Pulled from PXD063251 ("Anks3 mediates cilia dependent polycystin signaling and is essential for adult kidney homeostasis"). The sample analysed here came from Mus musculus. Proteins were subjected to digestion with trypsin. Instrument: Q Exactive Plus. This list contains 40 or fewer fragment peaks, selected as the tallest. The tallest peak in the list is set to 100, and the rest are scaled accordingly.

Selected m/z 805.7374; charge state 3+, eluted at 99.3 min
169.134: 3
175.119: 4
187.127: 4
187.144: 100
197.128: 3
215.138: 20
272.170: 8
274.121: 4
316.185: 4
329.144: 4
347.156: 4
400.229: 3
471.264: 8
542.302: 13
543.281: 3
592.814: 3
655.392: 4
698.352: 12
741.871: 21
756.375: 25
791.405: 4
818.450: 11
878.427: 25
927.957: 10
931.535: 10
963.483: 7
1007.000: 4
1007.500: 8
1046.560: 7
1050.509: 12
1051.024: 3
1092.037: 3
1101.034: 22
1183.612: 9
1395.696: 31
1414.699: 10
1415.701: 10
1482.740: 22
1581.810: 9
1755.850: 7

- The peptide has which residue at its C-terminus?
  Arginine (R)

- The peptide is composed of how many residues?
  The peptide has 22 residues.

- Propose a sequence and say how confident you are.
  TITSSAVC[Propionamide]VSPDHDIYLAAQPR
Confidence: good, 90%

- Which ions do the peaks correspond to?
  a2 = 187.144, y12 = 1395.696, y15^2+ = 878.427, y13 = 1482.740, y20^2+ = 1101.034, y13^2+ = 741.871, b2 = 215.138, y5 = 542.302, y19^2+ = 1050.509, y12^2+ = 698.352, y7 = 818.450, y16^2+ = 927.957, y8 = 931.535, y10 = 1183.612, y14 = 1581.810, y2 = 272.170, y4 = 471.264, y18^2+ isotope = 1007.500, y17^2+ = 963.483, y9 = 1046.560, y15 = 1755.850, b3 = 316.185, VC[Propionamide] internal = 274.121, y6 = 655.392, y1 = 175.119, TSSA internal = 347.156, y14^2+ = 791.405, y18^2+ = 1007.000, b2-H2O = 197.128, b6-H2O = 543.281, y20-H2O^2+ = 1092.037, y3 = 400.229

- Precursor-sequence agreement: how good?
  The calculated m/z comes out at 805.7373, for an error of +0.1 ppm.

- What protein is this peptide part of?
  Kelch repeat and BTB (POZ) domain containing 7 (Kbtbd7, G5E8C2), residues 391 to 412.

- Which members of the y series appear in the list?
  y1, y2, y3, y4, y5, y6, y7, y8, y9, y10, y12, y13, y14, y15, y16, y17, y18, y19 and y20.

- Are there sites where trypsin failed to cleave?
  There are none.